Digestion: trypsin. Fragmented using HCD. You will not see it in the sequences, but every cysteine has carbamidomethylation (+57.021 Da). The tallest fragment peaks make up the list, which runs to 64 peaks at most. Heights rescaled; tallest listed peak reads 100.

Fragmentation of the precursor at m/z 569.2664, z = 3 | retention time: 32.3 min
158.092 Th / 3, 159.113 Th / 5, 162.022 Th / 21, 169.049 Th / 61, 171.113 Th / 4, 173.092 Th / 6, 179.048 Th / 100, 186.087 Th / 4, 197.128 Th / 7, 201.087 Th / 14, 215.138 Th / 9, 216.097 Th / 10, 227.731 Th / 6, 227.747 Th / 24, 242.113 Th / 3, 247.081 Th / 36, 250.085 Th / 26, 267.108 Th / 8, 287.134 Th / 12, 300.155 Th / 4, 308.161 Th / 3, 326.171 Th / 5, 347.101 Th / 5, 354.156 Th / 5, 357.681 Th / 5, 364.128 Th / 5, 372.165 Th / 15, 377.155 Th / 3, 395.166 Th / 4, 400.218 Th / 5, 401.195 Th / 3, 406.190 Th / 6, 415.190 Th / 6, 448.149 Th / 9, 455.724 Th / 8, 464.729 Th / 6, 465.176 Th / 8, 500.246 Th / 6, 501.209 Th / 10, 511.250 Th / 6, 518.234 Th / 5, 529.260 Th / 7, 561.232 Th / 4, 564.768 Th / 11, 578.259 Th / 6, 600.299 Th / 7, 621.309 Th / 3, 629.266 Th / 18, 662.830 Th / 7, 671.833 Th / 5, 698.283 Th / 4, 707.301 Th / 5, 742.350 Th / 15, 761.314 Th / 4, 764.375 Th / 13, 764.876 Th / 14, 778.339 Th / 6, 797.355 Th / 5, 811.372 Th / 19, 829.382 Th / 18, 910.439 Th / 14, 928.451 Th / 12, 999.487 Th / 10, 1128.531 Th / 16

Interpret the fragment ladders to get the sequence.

Charge 3+ and m/z 569.2664 put the neutral mass of the precursor at 1704.777 Da.

y series, C-terminal residue first, counted from water plus a proton (19.018):
y1 179.048: +160.030 = C(+57.02)
y2 250.085: +71.037 = A
y3 364.128: +114.043 = N
y4 465.176: +101.048 = T
y5 578.259: +113.083 = L/I
y6 707.301: +129.042 = E
y7 778.339: +71.038 = A
Gap from the last y ion to MH+: 927.45 = an open gap

b ladder (N-terminus first), start = proton (1.007):
b? 372.165: +371.158 = an open gap
b? 501.209: +129.044 = E
b? 629.266: +128.057 = Q
b? 742.350: +113.084 = L/I
b? 829.382: +87.032 = S
b? 928.451: +99.069 = V
b? 999.487: +71.036 = A
b? 1128.531: +129.044 = E

Reading, N- to C-terminus: [gap 371.158]EQLSVAELTNAC (unresolved stretches are given as masses). I and L are not distinguished.

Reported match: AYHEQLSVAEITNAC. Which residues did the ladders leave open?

371.158: AYH, 371.159 by calculation
Calculated mass 1704.778 Da; observed 1704.777 Da.

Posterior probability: 99%
Assigned peaks: y_1 (179.048), y_2 (250.085), b_7-H2O (811.372), b_7 (829.382), b_5 (629.266), b_10 (1128.531), b_6 (742.350), b_3 (372.165), b_14²⁺ M+1 (764.876), b_8-H2O (910.439), internal AE (201.087), b_14²⁺ (764.375), b_8 (928.451), internal TNA (287.134), b_10²⁺ (564.768), b_9 (999.487), b_4 (501.209), internal TN (216.097), y_4-NH3 (448.149), internal IT (215.138), b_8-H2O²⁺ (455.724), y_4 (465.176), internal HE (267.108), internal IT-H2O (197.128), b_12-H2O²⁺ (662.830), b_8²⁺ (464.729), b_9²⁺ (500.246), y_5 (578.259), b_7-H2O²⁺ (406.190), y_7 (778.339), b_7²⁺ (415.190), internal AE-CO (173.092), b_3-H2O (354.156), y_6 (707.301), y_3 (364.128), b_12²⁺ (671.833), y_3-NH3 (347.101), internal ITNA (400.218), internal NA (186.087), y_5-NH3 (561.232), internal VA (171.113), internal HEQ (395.166), internal VAE (300.155), y_7-NH3 (761.314), internal HEQ-H2O (377.155), b_11²⁺ (621.309), internal NA-CO (158.092)